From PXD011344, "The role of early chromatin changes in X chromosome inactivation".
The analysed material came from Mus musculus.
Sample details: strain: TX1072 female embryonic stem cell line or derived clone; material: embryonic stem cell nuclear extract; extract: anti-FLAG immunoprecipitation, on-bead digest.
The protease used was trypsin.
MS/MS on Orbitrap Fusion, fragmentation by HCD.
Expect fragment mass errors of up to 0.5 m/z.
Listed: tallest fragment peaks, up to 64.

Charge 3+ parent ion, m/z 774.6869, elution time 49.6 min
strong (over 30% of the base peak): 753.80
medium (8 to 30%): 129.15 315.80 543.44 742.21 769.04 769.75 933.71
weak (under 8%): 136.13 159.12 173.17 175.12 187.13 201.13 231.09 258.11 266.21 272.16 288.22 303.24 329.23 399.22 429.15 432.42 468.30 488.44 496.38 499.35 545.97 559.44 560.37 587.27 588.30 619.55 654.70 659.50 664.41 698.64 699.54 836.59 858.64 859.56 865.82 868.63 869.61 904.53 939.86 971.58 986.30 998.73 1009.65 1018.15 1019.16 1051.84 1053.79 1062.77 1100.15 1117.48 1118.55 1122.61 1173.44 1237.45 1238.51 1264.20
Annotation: [(175.12, "y1"), (288.22, "y2"), (315.80, "y5^2+"), (858.64, "y7"), (543.44, "y10^2+"), (868.63, "y16^2+"), (272.16, "b2"), (587.27, "b5"), (904.53, "b8"), (488.44, "b9^2+"), (1122.61, "b10"), (1237.45, "b11"), (619.55, "b11^2+"), (1018.15, "b19^2+"), (129.15, "a1"), (769.04, "prec-H2O^3+"), (859.56, "y7 iso1"), (1238.51, "b11 iso1")]
Best hit: RDAEDAMDAM(ox)DGAVLDGRELR, 0.80; RDAEDAM(ox)DAMDGAVLDGRELR, 0.20
Source protein: Serine/arginine-rich splicing factor 2 (Srsf2, Q62093) | Organism: Mus musculus | Observed mass: 2321.039 Da